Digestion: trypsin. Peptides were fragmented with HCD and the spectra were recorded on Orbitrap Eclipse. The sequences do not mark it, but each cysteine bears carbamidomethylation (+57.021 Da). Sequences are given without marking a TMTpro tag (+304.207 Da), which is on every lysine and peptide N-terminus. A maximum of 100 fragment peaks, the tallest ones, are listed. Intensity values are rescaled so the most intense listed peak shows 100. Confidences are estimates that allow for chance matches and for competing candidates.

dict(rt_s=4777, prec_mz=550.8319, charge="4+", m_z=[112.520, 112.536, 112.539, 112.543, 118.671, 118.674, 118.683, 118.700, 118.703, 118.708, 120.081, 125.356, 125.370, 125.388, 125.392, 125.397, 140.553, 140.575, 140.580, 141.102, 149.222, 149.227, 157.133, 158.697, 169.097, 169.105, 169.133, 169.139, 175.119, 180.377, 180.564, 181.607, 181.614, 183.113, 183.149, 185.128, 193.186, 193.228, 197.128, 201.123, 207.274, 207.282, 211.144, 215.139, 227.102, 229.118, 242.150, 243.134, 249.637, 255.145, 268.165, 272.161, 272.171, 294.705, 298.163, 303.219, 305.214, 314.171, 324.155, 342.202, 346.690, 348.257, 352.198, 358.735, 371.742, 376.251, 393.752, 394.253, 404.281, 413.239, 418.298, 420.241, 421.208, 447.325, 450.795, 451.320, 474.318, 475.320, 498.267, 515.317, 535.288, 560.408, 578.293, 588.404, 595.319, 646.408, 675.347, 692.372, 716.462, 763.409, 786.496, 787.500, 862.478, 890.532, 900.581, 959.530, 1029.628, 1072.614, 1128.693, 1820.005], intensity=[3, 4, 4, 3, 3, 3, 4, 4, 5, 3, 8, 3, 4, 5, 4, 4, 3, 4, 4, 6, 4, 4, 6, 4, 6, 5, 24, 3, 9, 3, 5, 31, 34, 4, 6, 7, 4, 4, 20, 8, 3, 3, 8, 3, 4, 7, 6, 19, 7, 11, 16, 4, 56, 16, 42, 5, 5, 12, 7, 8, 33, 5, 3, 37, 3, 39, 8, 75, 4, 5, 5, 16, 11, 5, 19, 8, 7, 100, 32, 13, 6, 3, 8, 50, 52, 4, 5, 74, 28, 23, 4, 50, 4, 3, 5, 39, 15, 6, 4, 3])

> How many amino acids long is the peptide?
Length: 18 residues.

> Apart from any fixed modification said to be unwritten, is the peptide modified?
No, there is none to report.

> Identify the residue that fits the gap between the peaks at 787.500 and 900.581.
They sit 113.081 apart, and that matches leucine or isoleucine (L/I) (residue mass 113.084).

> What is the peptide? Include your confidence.
1) AVLQALEVLPVAPPPEPR [near certain]

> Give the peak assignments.
b2+ 475.32
y6+ 692.37
y2+ 272.17
y5+ 595.32
b3+ 588.40
b5+ 787.50
y5++ 298.16
y9+ 959.53
b1+ 376.25
y6++ 346.69
y4+ 498.27
b4+ 716.46
internal PV-CO 169.13
y7+ 763.41
internal PV 197.13
internal LE 243.13
internal PVA 268.17
b7+ 1029.63
internal ALE 314.17
internal PPPE 421.21
y2-NH3+ 255.15
y1+ 175.12
y5-NH3+ 578.29
internal LEV 342.20
internal EV-CO 201.12
internal LP 211.14
internal PPE 324.16
y4++ 249.64
internal EV 229.12
internal AL 185.13
y10+ 1072.61
internal AL-CO 157.13
internal LP-CO 183.15
internal LQ 242.15
internal AP-CO 141.10
internal AP 169.10
a2+ 447.33
a1+ 348.26
internal ALEV 413.24
whole tag 305.21
y6-NH3+ 675.35
b6+ 900.58
internal PE 227.10
y8+ 862.48
b8+ 1128.69
a3+ 560.41
internal LE-CO 215.14

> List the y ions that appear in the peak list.
y1, y2, y4, y5, y6, y7, y8, y9 and y10.

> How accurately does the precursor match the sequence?
m/z (calc) = 550.8311; error = +1.5 ppm.

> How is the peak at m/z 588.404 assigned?
m/z 588.404 is due to b3+, that is, the first 3 residues (AVL), charge 1+.